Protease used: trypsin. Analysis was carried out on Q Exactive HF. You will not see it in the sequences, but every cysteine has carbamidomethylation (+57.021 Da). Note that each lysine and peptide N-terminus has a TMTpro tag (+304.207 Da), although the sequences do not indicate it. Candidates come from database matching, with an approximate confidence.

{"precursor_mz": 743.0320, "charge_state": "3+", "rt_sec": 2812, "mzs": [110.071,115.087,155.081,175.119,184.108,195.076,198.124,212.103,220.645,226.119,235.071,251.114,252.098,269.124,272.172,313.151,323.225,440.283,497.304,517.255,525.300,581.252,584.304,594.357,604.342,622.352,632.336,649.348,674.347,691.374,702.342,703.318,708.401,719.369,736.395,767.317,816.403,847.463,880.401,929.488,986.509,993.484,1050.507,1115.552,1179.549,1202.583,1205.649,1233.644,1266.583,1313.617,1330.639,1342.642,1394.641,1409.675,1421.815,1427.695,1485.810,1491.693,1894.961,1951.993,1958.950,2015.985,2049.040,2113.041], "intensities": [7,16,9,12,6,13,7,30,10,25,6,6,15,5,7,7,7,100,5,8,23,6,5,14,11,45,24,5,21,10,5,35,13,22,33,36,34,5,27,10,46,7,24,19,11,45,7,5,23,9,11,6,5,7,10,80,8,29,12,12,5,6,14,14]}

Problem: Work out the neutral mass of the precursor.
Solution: The m/z less the proton mass (1.00728), all multiplied by 3, is 2226.074 Da.

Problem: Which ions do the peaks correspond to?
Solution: 175.119 is y1 | 313.151 is int. PQS | 517.255 is y4-CH4SO | 581.252 is y4 | 703.318 is y6-CH4SO | 708.401 is a4 | 719.369 is b4-NH3 | 736.395 is b4 | 767.317 is y6 | 816.403 is y7-CH4SO | 880.401 is y7 | 929.488 is y8-CH4SO | 986.509 is y9-CH4SO | 993.484 is y8 | 1050.507 is y9 | 1115.552 is y10-CH4SO | 1179.549 is y10 | 1202.583 is y11-CH4SO | 1266.583 is y11 | 1330.639 is y12-CH4SO | 1394.641 is y12 | 1427.695 is y13-CH4SO | 1491.693 is y13

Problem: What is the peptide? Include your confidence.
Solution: NPGYPQSEGLLGECM[+15.9949]VR 99%